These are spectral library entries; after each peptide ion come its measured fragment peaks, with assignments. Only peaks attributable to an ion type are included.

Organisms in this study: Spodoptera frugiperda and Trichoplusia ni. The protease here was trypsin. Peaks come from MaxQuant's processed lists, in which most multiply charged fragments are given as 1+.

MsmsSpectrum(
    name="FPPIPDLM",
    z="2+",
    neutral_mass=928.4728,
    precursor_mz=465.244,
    productMz=[120.081, 150.058, 217.133, 245.129, 263.140, 308.198, 342.179, 455.266, 520.276, 667.345],
    relInt=[15, 100, 30, 38, 10, 19, 18, 18, 31, 11],
    ion=["imm. F", "y1", "a2", "b2", "y2", "internal PPI", "b3", "b4", "internal PPIPD", "b6"]
)
Confidence: 98%

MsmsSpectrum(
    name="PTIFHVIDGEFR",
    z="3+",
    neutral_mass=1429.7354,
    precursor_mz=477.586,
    productMz=[120.081, 171.114, 199.107, 298.663, 305.164, 312.191, 322.189, 459.259, 486.748, 508.255, 623.283, 736.363, 835.436],
    relInt=[28, 13, 15, 56, 16, 18, 19, 21, 24, 73, 73, 100, 74],
    ion=["imm. F", "a2", "b2", "b5(2+)", "y2-NH3", "b3", "y2", "b4", "y8(2+)", "y4", "y5", "y6", "y7"]
)
Confidence: 99%

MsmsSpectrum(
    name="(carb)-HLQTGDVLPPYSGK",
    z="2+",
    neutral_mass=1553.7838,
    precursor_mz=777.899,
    productMz=[129.102, 136.075, 147.112, 153.077, 181.072, 242.151, 291.166, 294.155, 405.192, 502.228, 551.283, 630.326, 648.337, 678.287, 794.385],
    relInt=[4, 5, 5, 4, 19, 7, 5, 15, 4, 4, 11, 6, 100, 4, 5],
    ion=["y1-H2O", "imm. Y", "y1", "a1", "b1", "internal LQ", "y3", "b2", "b3-NH3", "internal PPYSG", "y5", "y6-H2O", "y6", "b6-NH3", "b7"]
)
Confidence: 90%

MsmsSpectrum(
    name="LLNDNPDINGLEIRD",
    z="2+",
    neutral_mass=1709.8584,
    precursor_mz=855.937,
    productMz=[199.180, 227.176, 228.135, 230.078, 327.132, 344.119, 403.232, 532.274, 571.292, 702.379, 816.424, 929.506, 1044.538, 1141.585, 1255.630, 1370.643, 1484.704],
    relInt=[17, 9, 3, 9, 4, 5, 4, 4, 3, 12, 30, 29, 17, 100, 12, 5, 14],
    ion=["a2", "b2", "internal LN", "internal ND", "internal DNP", "internal NDN", "y3", "y4", "y10(2+)", "y6", "y7", "y8", "y9", "y10", "y11", "y12", "y13"]
)
Confidence: 99%

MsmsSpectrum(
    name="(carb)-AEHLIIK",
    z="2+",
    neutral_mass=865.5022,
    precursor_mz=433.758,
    productMz=[129.103, 130.087, 147.113, 199.181, 223.156, 227.176, 242.186, 249.098, 251.151, 260.197, 267.109, 353.159, 362.182, 364.234, 373.282, 380.193, 381.152, 466.240, 477.319, 486.366, 493.277, 494.236, 579.326, 589.312, 607.321, 623.425, 720.402, 734.457, 752.468],
    relInt=[40, 44, 69, 6, 5, 7, 4, 6, 17, 36, 13, 6, 8, 19, 20, 15, 60, 11, 11, 25, 10, 100, 4, 1, 56, 83, 4, 22, 26],
    ion=["y1-H2O", "y1-NH3", "y1", "internal LI-CO", "internal HL-CO", "internal LI", "y2-H2O", "internal EH-H2O", "internal HL", "y2", "internal EH", "a3", "internal EHL-H2O", "internal HLI", "y3", "internal EHL", "b3", "a4", "internal HLII", "y4", "internal EHLI", "b4", "a5", "b5-H2O", "b5", "y5", "b6", "y6-H2O", "y6"]
)
Confidence: 90%

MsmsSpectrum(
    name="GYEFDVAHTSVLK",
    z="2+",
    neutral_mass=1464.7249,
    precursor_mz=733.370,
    productMz=[120.081, 129.103, 130.086, 136.076, 147.113, 193.097, 221.092, 260.197, 263.103, 293.112, 350.135, 359.268, 374.137, 392.148, 427.757, 446.299, 485.273, 547.346, 666.399, 684.405, 737.434, 755.442, 854.513, 919.397, 969.537, 1020.445, 1089.469, 1098.589, 1107.480, 1116.604, 1188.530, 1206.547, 1227.644, 1245.642],
    relInt=[3, 9, 11, 22, 18, 100, 63, 18, 5, 3, 27, 3, 8, 8, 2, 12, 3, 21, 6, 31, 3, 55, 34, 2, 68, 3, 3, 5, 5, 87, 17, 12, 25, 47],
    ion=["imm. F", "y1-H2O", "y1-NH3", "imm. Y", "y1", "a2", "b2", "y2", "internal FD", "internal YE", "b3", "y3", "internal EFD-H2O", "internal EFD", "y8(2+)", "y4", "y9(2+)", "y5", "y6-H2O", "y6", "y7-H2O", "y7", "y8", "b8", "y9", "b9", "b10-H2O", "y10-H2O", "b10", "y10", "b11-H2O", "b11", "y11-H2O", "y11"]
)
Confidence: 99%